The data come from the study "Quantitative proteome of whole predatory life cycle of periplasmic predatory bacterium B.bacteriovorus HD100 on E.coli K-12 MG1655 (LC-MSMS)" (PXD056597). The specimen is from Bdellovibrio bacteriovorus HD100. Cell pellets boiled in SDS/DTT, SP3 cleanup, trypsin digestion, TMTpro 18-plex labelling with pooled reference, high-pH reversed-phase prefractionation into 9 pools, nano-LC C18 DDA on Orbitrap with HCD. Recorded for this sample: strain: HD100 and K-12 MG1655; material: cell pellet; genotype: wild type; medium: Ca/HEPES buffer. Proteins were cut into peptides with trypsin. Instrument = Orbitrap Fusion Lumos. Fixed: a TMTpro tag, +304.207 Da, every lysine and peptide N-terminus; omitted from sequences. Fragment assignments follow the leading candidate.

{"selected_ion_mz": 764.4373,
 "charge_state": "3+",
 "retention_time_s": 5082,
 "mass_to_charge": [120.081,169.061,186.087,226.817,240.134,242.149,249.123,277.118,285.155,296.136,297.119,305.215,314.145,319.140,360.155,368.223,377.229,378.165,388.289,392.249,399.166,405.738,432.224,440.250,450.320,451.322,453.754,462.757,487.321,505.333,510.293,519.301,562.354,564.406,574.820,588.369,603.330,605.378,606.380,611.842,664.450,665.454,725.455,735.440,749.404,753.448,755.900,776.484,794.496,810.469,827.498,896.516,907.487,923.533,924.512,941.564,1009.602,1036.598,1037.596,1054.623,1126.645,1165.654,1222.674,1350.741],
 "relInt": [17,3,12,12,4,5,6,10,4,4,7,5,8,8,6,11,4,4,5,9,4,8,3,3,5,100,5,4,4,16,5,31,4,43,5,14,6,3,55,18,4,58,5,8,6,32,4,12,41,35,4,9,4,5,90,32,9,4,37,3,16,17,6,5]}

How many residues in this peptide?
A total of 15 residues.

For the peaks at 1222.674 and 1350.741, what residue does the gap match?
A residue mass of 128.059, that of glutamine (Q), matches the observed gap of 128.067.

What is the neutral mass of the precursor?
Neutral mass: 2290.290 Da; formula: (m/z − 1.00728) × 3.

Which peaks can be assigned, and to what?
451.322 is y1, 564.406 is y2, 665.454 is y3, 794.496 is y4, 941.564 is y5, 1126.645 is y7, 392.249 is b1, 505.333 is b2, 606.380 is b3, 753.448 is b4, 810.469 is b5, 924.512 is b6, 1037.596 is b7, 1165.654 is b8, 1222.674 is b9, 1350.741 is b10, 776.484 is y4-H2O, 487.321 is b2-H2O, 588.369 is b3-H2O, 735.440 is b4-H2O, 907.487 is b6-NH3, 725.455 is a4, 896.516 is a6, 1009.602 is a7, 186.087 is internal QG, 242.149 is internal LQ, 249.123 is internal TF, 277.118 is internal FE, 285.155 is internal GNL, 314.145 is internal QGQ, 319.140 is internal FGN, 360.155 is internal FET-H2O, 378.165 is internal FET, 432.224 is internal FGNL, 120.081 is imm. F, 305.215 is intact tag

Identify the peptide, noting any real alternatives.
SLTFGNLQGQFETLK
Conf.: very strong

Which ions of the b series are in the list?
b1, b2, b3, b4, b5, b6, b7, b8, b9 and b10.

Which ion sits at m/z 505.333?
m/z 505.333 = b2; the first 2 residues (SL), charge 1+.

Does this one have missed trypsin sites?
Zero.